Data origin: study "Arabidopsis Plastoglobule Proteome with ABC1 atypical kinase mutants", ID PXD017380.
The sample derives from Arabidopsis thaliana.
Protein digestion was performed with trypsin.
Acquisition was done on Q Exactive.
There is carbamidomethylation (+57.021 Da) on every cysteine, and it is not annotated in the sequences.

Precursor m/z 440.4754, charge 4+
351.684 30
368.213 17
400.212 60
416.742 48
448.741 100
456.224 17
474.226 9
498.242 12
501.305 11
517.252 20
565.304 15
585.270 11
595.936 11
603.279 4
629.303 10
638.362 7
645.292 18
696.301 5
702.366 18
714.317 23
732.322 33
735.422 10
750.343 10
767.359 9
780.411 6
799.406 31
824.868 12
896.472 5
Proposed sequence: EFKEESIPPHLM(+15.99)TGK (prob. 0.90)
PTMs: oxidation on M12
Molecular formula: C78H123N19O25S
Precursor mass error: +3.8 ppm
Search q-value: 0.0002
Residues the ladder does not order: E1-S6, L11-K15
Fragment assignments: 351.68 [y6++] | 368.21 [y7-CH4SO++] | 400.21 [y7++] | 416.74 [y8-CH4SO++] | 448.74 [y8++] | 501.31 [y5-CH4SO] | 565.30 [y5] | 638.36 [y6-CH4SO] | 645.29 [b5-H2O] | 702.37 [y6] | 732.32 [b6-H2O] | 735.42 [y7-CH4SO] | 750.34 [b6] | 799.41 [y7] | 896.47 [y8]